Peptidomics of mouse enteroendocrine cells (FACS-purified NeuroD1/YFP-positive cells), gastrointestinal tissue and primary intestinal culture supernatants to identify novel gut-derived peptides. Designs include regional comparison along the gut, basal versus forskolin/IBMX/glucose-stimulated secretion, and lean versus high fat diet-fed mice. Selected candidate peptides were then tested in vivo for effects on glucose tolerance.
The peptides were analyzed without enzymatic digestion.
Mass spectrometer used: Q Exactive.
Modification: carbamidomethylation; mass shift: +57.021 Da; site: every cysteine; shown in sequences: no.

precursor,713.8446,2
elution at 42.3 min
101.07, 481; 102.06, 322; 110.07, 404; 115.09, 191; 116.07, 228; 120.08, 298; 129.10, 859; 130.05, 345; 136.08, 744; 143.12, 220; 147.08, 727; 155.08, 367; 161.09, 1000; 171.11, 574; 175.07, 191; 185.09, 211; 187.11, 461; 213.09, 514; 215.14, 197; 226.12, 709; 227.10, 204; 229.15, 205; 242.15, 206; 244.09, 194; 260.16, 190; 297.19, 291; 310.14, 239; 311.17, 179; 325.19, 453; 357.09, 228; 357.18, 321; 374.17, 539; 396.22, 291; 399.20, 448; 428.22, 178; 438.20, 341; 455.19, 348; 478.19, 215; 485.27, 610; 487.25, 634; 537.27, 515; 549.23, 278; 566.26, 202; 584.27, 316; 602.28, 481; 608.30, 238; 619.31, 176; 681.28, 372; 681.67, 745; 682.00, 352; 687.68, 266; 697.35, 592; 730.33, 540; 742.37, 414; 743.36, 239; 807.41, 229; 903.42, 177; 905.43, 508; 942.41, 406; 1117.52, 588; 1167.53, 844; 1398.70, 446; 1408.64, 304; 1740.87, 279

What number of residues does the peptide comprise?
The peptide is 15 residues long.

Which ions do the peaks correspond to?
ion	m/z
y(2)+	161.09
b(12)+	1167.53
a(2)+	147.08
PGA internal	226.12
b(5)+	487.25
y(6)+	485.27
y(8)+	697.35
b(7)+	730.33
b(4)+	374.17
PDPGAV internal	537.27
Imm-Q	101.07
b(6)+	602.28
PGAV internal	325.19
b(9)+	942.41
QPDP internal	438.20
QLD internal	357.18
b(6)-H2O+	584.27
PGAVA internal	396.22
PDP internal	310.14
y(3)-H2O+	242.15
b(2)+	175.07
y(3)+	260.16
AQLD internal	428.22

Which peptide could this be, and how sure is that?
SSAQLDQPDPGAVAA - 99%

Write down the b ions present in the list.
b2, b4, b5, b6, b7, b9 and b12.